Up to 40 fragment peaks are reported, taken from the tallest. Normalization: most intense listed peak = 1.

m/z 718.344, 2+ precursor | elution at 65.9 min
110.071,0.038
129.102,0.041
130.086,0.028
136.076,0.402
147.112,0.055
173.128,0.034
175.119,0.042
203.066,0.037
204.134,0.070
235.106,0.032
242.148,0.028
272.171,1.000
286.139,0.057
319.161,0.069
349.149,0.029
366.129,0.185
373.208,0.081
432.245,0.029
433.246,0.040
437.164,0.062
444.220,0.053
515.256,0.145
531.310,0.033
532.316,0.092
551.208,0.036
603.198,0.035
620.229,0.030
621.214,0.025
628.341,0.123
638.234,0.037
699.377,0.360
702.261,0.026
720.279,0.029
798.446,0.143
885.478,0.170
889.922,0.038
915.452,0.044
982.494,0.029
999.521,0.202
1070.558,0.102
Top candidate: SDYANSVALAGDPR
Confidence: 0.99
Competing matches: n/a
Mods: none
Formula: C60H94N18O23
Calculated monoisotopic mass: 1434.6739 Da
Intensity explained: 80%
Bonds covered: 11 of 13
Observed mass: 1434.673 Da
Assigned peaks:
110.071,0.038 unknown
129.102,0.041 unknown
130.086,0.028 unknown
136.076,0.402 imm(Y)
147.112,0.055 unknown
173.128,0.034 unknown
175.119,0.042 y1+
203.066,0.037 b2+
204.134,0.070 unknown
235.106,0.032 YA internal
242.148,0.028 LAG internal
272.171,1.000 y2+
286.139,0.057 unknown
319.161,0.069 unknown
349.149,0.029 YAN internal
366.129,0.185 b3+
373.208,0.081 unknown
432.245,0.029 unknown
433.246,0.040 unknown
437.164,0.062 b4+
444.220,0.053 y4+
515.256,0.145 y5+
531.310,0.033 unknown
532.316,0.092 unknown
551.208,0.036 b5+
603.198,0.035 unknown
620.229,0.030 b6-H2O+
621.214,0.025 b6-NH3+
628.341,0.123 y6+
638.234,0.037 b6+
699.377,0.360 y7+
702.261,0.026 unknown
720.279,0.029 b7-NH3+
798.446,0.143 y8+
885.478,0.170 y9+
889.922,0.038 unknown
915.452,0.044 unknown
982.494,0.029 y10-NH3+
999.521,0.202 y10+
1070.558,0.102 y11+

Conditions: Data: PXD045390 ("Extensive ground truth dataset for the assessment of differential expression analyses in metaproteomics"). The digest was prepared with trypsin. Which instrument and fragmentation? Orbitrap Exploris 480 and HCD.